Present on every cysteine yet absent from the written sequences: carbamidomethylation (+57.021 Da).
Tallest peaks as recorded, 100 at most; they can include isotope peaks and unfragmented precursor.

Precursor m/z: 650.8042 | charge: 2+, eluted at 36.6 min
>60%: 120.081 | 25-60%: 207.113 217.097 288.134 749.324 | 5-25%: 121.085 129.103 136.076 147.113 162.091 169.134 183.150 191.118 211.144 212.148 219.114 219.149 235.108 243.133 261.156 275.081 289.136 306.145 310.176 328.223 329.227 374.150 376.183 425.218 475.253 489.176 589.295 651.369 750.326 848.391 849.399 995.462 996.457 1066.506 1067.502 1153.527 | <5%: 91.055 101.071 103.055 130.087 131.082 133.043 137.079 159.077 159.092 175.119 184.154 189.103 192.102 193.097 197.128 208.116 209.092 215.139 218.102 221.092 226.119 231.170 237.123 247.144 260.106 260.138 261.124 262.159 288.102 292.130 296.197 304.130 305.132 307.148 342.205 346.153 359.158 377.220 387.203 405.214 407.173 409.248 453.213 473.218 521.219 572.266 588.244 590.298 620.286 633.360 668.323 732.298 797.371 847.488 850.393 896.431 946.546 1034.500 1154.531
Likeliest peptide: FSAFVCNVDNK
ID confidence: very strong
Molecular formula: C57H85N15O18S
Monoisotopic mass: 1299.5918 Da
Intensity explained: 70%
Backbone bonds with an ion: 10 of 10
Ion assignments:
y1 147.113
y2 261.156
y3 376.183
y4 475.253
y5 589.295
y6 749.324
y7 848.391
y8 995.462
y9 1066.506
y10 1153.527
b2 235.108
b3 306.145
b4 453.213
y1-H2O 129.103
y1-NH3 130.087
y3-NH3 359.158
y5-NH3 572.266
y6-NH3 732.298
b2-H2O 217.097
b3-H2O 288.134
a2 207.113
a4 425.218
internal-SA-CO 131.082
internal-SA 159.077
internal-AF-CO 191.118
internal-AF 219.114
internal-FV-CO 219.149
internal-FV 247.144
internal-VC 260.106
internal-CN 275.081
internal-VCN 374.150
internal-SAFV 405.214
internal-FVC 407.173
internal-VCNV 473.218
internal-CNVD 489.176
internal-FVCN 521.219
imm. F 120.081
imm. C(cam) 133.043
imm. F M+1 121.085
a2 M+1 208.116
b2-H2O M+1 218.102
y2 M+1 262.159
b3-H2O M+1 289.136
b3 M+1 307.148
y5 M+1 590.298
y6 M+1 750.326
y7 M+1 849.399
y8 M+1 996.457
y9 M+1 1067.502
y10 M+1 1154.531

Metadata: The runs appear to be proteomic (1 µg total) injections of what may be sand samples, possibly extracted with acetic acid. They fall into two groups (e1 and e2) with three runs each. Proteins were cut into peptides with trypsin. Which fragmentation method? HCD.